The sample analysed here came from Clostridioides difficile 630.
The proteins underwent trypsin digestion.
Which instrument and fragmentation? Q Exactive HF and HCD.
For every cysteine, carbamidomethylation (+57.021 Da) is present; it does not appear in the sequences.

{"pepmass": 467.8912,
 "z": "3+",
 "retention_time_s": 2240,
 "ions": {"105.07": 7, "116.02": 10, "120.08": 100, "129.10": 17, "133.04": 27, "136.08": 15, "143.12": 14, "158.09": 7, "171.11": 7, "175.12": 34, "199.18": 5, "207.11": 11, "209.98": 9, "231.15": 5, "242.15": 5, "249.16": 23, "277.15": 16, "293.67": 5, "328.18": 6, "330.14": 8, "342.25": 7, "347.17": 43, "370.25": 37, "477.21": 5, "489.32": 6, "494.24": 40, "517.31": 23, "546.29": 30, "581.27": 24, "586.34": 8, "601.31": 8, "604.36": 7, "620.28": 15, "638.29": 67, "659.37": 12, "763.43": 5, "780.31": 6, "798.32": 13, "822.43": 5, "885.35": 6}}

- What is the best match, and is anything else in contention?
  KAAVFSCGSFGDR
Certainty: firm, 99%

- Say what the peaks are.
  F immonium at 120.08 | C(cam) immonium at 133.04 | internal-AV-CO at 143.12 | y1-NH3 at 158.09 | internal-AV at 171.11 | y1 at 175.12 | internal-AAV at 242.15 | b6-H2O++ at 293.67 | y3-NH3 at 330.14 | a4 at 342.25 | y3 at 347.17 | b4 at 370.25 | y4-NH3 at 477.21 | a5 at 489.32 | y4 at 494.24 | b5 at 517.31 | y5 at 581.27 | b6-H2O at 586.34 | y6-H2O at 620.28 | y6 at 638.29 | y7-H2O at 780.31 | y7 at 798.32 | y8 at 885.35

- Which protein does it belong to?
  Serine-pyruvate aminotransferase (CD630_09940, Q18AJ4), residues 76 to 88.

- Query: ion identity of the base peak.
  At m/z 120.08 the ion is F immonium, which denotes the immonium ion of phenylalanine.